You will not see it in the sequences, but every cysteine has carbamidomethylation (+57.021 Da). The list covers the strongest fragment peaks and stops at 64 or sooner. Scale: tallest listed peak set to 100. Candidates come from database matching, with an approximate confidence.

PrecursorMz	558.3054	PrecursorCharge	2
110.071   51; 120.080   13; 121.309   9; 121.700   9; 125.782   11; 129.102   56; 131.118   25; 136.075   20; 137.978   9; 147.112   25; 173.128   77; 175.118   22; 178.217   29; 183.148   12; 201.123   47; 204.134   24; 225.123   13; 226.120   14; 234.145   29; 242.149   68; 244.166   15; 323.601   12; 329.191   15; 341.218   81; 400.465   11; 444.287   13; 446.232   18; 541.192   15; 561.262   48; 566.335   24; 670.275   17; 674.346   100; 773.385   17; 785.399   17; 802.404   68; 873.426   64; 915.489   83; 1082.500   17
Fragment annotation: 175.118 -> y1 +R, 446.232 -> y4 +SSP, 561.262 -> y5 +D, 674.346 -> y6 +L, 802.404 -> y7 +Q, 915.489 -> y8 +I, 201.123 -> b2 +TV, 173.128 -> a2, 341.218 -> internal-VIQ
Rank 1: TVIQLDSSPR (0.99)
Modifications: none | Chemical formula: C47H82N14O17 | Calculated monoisotopic mass: 1114.5982 Da | Matched intensity: 45% | Bonds covered: 6 of 9 | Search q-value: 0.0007 | Measured neutral mass: 1114.596 Da | Order not fixed by the main ion series: T1-V2, S7-P9

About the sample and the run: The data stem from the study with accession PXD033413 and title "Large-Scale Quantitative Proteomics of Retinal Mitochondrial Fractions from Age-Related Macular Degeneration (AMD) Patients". Biological source: Homo sapiens. The sample: material: retinal pigment epithelium, organelle-enriched fraction; clinical group: no AMD (Minnesota Grading System stage 1). For digestion, trypsin was used. The spectra were recorded on Orbitrap Fusion Lumos.